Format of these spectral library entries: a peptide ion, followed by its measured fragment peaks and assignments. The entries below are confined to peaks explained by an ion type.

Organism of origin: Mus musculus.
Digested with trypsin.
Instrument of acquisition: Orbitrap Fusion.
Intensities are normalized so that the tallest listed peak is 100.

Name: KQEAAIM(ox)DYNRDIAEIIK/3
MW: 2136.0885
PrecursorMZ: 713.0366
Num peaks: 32
239.1505 28 b2-H2O
240.1345 25 b2-NH3
257.1614 14 b2
260.1970 47 y2
373.2796 17 y3
617.8432 35 y10++
641.3703 12 b6
691.7058 100 parent-CH4SO+++
707.3649 60 parent-NH3+++
726.3307 13 b12++
748.8749 18 y12++
805.4139 14 y13++
805.9146 17 y13++ isotope
818.3956 32 b14++
840.9395 22 y14++
844.4481 22 y15-CH4SO++
874.4099 16 b15-NH3++
874.9092 22 b15-NH3++ isotope
876.4440 55 y15++
882.9176 100 b15++
903.4154 16 b8
908.9783 55 y16-CH4SO++
930.9484 12 b16-NH3++
931.9659 14 y16-H2O++
932.4750 22 y16-NH3++
939.4606 58 b16++
940.9758 95 y16++
973.0079 40 y17-CH4SO++
996.0015 20 b17++
996.4982 56 y17-NH3++
1005.0063 62 y17++
1005.5048 95 y17++ isotope
Assignment confidence: 0.99